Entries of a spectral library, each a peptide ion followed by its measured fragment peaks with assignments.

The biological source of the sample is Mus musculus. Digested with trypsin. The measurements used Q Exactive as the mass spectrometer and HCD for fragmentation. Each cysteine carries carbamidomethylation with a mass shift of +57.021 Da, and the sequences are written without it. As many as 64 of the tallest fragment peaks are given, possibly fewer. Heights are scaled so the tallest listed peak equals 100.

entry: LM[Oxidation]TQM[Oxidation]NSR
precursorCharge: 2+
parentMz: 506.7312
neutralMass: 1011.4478
mz: [70.066, 72.081, 84.045, 84.081, 86.097, 98.745, 102.328, 103.927, 104.107, 110.071, 117.155, 120.115, 129.065, 129.102, 133.985, 154.088, 169.133, 171.125, 175.118, 180.101, 197.128, 204.730, 204.742, 212.434, 214.031, 223.650, 239.113, 244.100, 261.126, 262.150, 264.058, 294.179, 302.885, 311.707, 331.926, 337.628, 341.302, 409.183, 409.687, 415.760, 415.800, 415.864, 415.894, 432.719, 442.733, 448.806, 459.227, 470.672, 474.729, 486.665, 497.317, 523.228, 587.287, 651.286, 656.315, 670.330, 688.336, 752.336, 834.128, 835.367, 851.778, 899.367]
relInt: [16, 10, 12, 18, 63, 6, 5, 5, 5, 22, 5, 5, 6, 16, 6, 6, 12, 9, 10, 100, 8, 79, 50, 6, 5, 5, 13, 7, 15, 5, 5, 6, 17, 5, 5, 6, 5, 7, 8, 5, 9, 7, 8, 8, 13, 6, 9, 20, 26, 9, 20, 12, 12, 12, 6, 7, 56, 32, 6, 8, 6, 6]
ion: [null, null, "immonium Q-NH3", null, "immonium L/I", null, null, null, null, null, null, null, null, null, null, null, null, null, "y1", null, "b2-CH4SO", null, null, null, null, null, null, null, "b2", "y2", null, null, null, null, null, null, null, null, null, null, null, null, null, null, null, null, "y4-CH4SO", null, "precursor-CH4SO++", null, null, "y4", "y5-CH4SO", "y5", null, null, "y6-CH4SO", "y6", null, "y7-CH4SO", null, "y7"]
Match confidence: near certain

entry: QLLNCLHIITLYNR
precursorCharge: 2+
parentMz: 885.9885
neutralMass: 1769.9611
mz: [129.102, 130.086, 133.042, 136.075, 136.127, 147.112, 175.118, 185.164, 195.471, 196.144, 197.128, 214.154, 216.097, 224.138, 228.133, 233.128, 242.149, 244.092, 244.164, 261.122, 289.161, 302.872, 337.222, 338.206, 341.144, 451.235, 452.222, 489.384, 516.215, 565.306, 612.276, 652.364, 666.354, 686.847, 692.360, 779.442, 832.874, 848.384, 862.420, 876.981, 877.478, 892.523, 975.511, 1029.581, 1142.649, 1211.561, 1302.695, 1316.535, 1416.728, 1417.741, 1506.806, 1529.821]
relInt: [29, 21, 17, 23, 13, 16, 36, 19, 14, 21, 32, 59, 21, 17, 34, 16, 47, 16, 14, 17, 20, 66, 16, 16, 20, 15, 20, 14, 14, 16, 34, 14, 100, 42, 18, 100, 14, 16, 16, 48, 73, 68, 18, 100, 30, 19, 22, 25, 36, 37, 16, 31]
ion: [null, null, "immonium C(cam)", "immonium Y", null, null, "y1", null, null, null, null, "a2", null, "b2-H2O", "internal LN", null, "b2", null, null, null, "y2", null, "b3-H2O", "b3-NH3", null, null, "y3", null, null, "y4", "b5-NH3", null, "y5", null, null, "y6", null, null, "b7-NH3", "precursor-H2O++", "precursor-NH3++", "y7", "b8-NH3", "y8", null, null, "y10", null, "y11", "y11 isotope", null, "y12"]
Match confidence: near certain

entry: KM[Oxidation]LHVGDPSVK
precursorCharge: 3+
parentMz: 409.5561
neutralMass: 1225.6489
mz: [85.084, 86.097, 101.071, 104.107, 110.071, 112.112, 129.102, 130.086, 136.075, 146.059, 147.112, 157.097, 157.133, 167.081, 169.096, 169.133, 173.070, 175.118, 185.092, 186.123, 187.144, 189.118, 197.128, 204.134, 205.989, 206.001, 209.134, 215.138, 241.132, 246.180, 249.645, 261.155, 263.643, 266.150, 268.164, 272.123, 275.170, 324.658, 333.173, 333.212, 334.186, 343.196, 358.690, 362.202, 387.132, 390.688, 398.184, 399.203, 401.790, 412.254, 425.729, 426.179, 430.265, 436.185, 458.170, 462.281, 509.254, 526.279, 533.239, 602.312, 604.274, 605.297, 648.307, 733.395]
relInt: [7, 41, 22, 6, 42, 7, 65, 43, 7, 7, 41, 8, 6, 14, 6, 17, 10, 6, 13, 6, 100, 8, 15, 8, 33, 6, 10, 19, 15, 13, 14, 9, 8, 11, 9, 6, 10, 8, 6, 9, 6, 5, 11, 14, 5, 18, 5, 14, 5, 7, 6, 6, 69, 5, 5, 19, 10, 18, 20, 20, 39, 5, 6, 7]
ion: [null, "immonium L/I", null, null, "immonium H", null, "y1-H2O", "y1-NH3", null, null, "y1", null, null, null, null, null, null, null, null, null, null, null, null, null, null, null, null, null, null, "y2", null, null, "b4++", null, null, "internal VGD", null, null, "b6-NH3++", "y3", null, null, null, null, null, "b7-NH3++", "internal M[Oxidation]LH", "b7++", null, "y4-H2O", null, null, "y4", null, null, "b4-CH4SO", "b4-NH3", "b4", null, "y6", null, null, null, "b7-CH4SO"]
Match confidence: near certain

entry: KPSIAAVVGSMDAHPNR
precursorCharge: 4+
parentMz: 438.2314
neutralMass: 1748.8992
mz: [129.102, 130.064, 130.086, 136.075, 141.102, 143.081, 143.117, 147.112, 157.096, 158.092, 169.133, 175.118, 183.112, 197.127, 201.122, 209.102, 215.138, 226.118, 226.154, 233.164, 244.128, 244.165, 247.074, 258.090, 262.138, 280.164, 297.191, 297.658, 298.175, 302.878, 309.154, 324.130, 341.215, 355.171, 361.218, 369.187, 369.212, 386.213, 391.128, 420.691, 422.238, 426.272, 440.249, 464.208, 472.250, 483.712, 486.303, 492.718, 497.305, 523.272, 540.350, 542.252, 568.344, 571.227, 594.309, 599.221, 615.344, 632.360, 639.417, 667.411, 709.334, 840.376, 927.401, 984.426]
relInt: [28, 6, 11, 6, 7, 6, 8, 8, 9, 6, 9, 33, 6, 7, 8, 9, 15, 8, 16, 20, 7, 7, 7, 6, 6, 9, 8, 7, 9, 15, 6, 6, 8, 7, 7, 13, 9, 100, 6, 13, 6, 6, 11, 11, 6, 8, 14, 31, 13, 31, 6, 10, 68, 8, 34, 10, 13, 10, 11, 50, 42, 8, 6, 11]
ion: [null, null, null, null, null, "internal AA", null, null, "b3++", "y1-NH3", null, "y1", "internal SI-H2O", null, "internal SI", "internal AH", null, "internal VGS-H2O", "b2", null, "internal VGS", null, "internal MD", null, "y4++", "internal PSI-H2O", null, "y5++", "internal PSI", null, null, "internal DAH", "internal AAVV", "y6++", null, "y3-NH3", "internal PSIA", "y3", "internal GSMD", "y7++", null, "b4", "internal PSIAA", "y8++", null, "y9-H2O++", null, "y9++", "b5", "y4", "a6", "y10++", "b6", null, "y5", null, null, null, "a7", "b7", "y6", "y7", "y8", "y9"]
Match confidence: near certain

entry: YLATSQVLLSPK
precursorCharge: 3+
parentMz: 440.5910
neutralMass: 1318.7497
mz: [101.071, 102.055, 110.071, 116.071, 120.081, 127.075, 127.087, 128.070, 129.066, 129.102, 130.065, 130.086, 133.086, 136.076, 141.102, 147.043, 147.113, 157.097, 157.133, 169.133, 173.128, 175.119, 178.086, 183.113, 183.149, 185.092, 195.076, 199.180, 201.123, 206.061, 213.159, 216.097, 220.926, 223.108, 226.155, 229.155, 231.955, 244.166, 249.159, 252.898, 277.154, 279.114, 302.875, 305.937, 317.665, 331.176, 331.197, 348.192, 353.683, 382.874, 394.182, 412.303, 424.025, 426.272, 444.281, 449.239, 500.253, 535.288, 557.365, 630.393, 655.216, 656.432, 666.344, 768.303]
relInt: [20, 19, 25, 11, 55, 10, 9, 8, 13, 46, 21, 30, 28, 100, 11, 8, 50, 9, 13, 8, 9, 28, 10, 10, 11, 12, 8, 21, 11, 96, 10, 16, 26, 9, 20, 17, 20, 94, 44, 33, 36, 8, 12, 75, 8, 16, 49, 12, 8, 9, 8, 12, 11, 16, 35, 21, 9, 8, 57, 9, 8, 18, 9, 15]
ion: ["immonium Q", null, null, null, null, null, null, null, null, "y1-H2O", null, "y1-NH3", null, "immonium Y", null, null, "y1", "y3-H2O++", null, null, null, null, null, null, null, null, null, null, null, null, null, null, null, null, "y2-H2O", null, null, "y2", "a2", null, "b2", null, null, null, null, null, "y3", "b3", null, null, null, null, null, "y4-H2O", "y4", "b4", null, null, "y5", null, null, "y6", null, null]
Match confidence: near certain

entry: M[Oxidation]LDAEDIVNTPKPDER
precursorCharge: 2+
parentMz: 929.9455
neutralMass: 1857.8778
mz: [156.723, 169.133, 175.119, 206.123, 206.134, 206.148, 206.156, 206.165, 206.173, 206.182, 233.131, 235.051, 244.459, 247.764, 261.127, 295.104, 302.878, 303.333, 304.160, 312.155, 327.201, 358.141, 359.240, 376.152, 390.314, 415.144, 415.200, 415.232, 415.264, 416.583, 435.783, 439.182, 447.190, 510.117, 516.240, 570.261, 627.260, 691.260, 740.340, 741.386, 799.886, 804.342, 842.438, 888.927, 889.431, 897.945, 903.406, 908.828, 920.935, 938.462, 939.461, 956.477, 987.966, 1038.513, 1055.546, 1168.631, 1283.652, 1340.318, 1412.689, 1483.736, 1491.727, 1514.898, 1563.392, 1598.765]
relInt: [5, 17, 26, 6, 66, 33, 27, 19, 16, 10, 39, 6, 5, 6, 32, 6, 19, 6, 100, 10, 5, 7, 8, 29, 5, 6, 7, 8, 6, 6, 6, 6, 15, 7, 57, 6, 10, 31, 7, 78, 11, 13, 30, 10, 17, 31, 8, 6, 9, 9, 11, 68, 6, 9, 57, 28, 32, 6, 22, 14, 10, 7, 7, 23]
ion: [null, null, "y1", null, null, null, null, null, null, null, "a2", null, null, null, "b2", null, null, null, "y2", "b3-CH4SO", "internal IVN", "b3-H2O", null, "b3", null, null, null, null, null, null, null, null, "b4", null, "y4", null, "b6-CH4SO", "b6", "b7-CH4SO", "y6", "y14++", "b7", "y7", null, null, "precursor-CH4SO++", "b8", null, "precursor-H2O++", "y8-H2O", "y8-NH3", "y8", null, "y9-NH3", "y9", "y10", "y11", null, "y12", "y13", "b14-CH4SO", null, null, "y14"]
Match confidence: near certain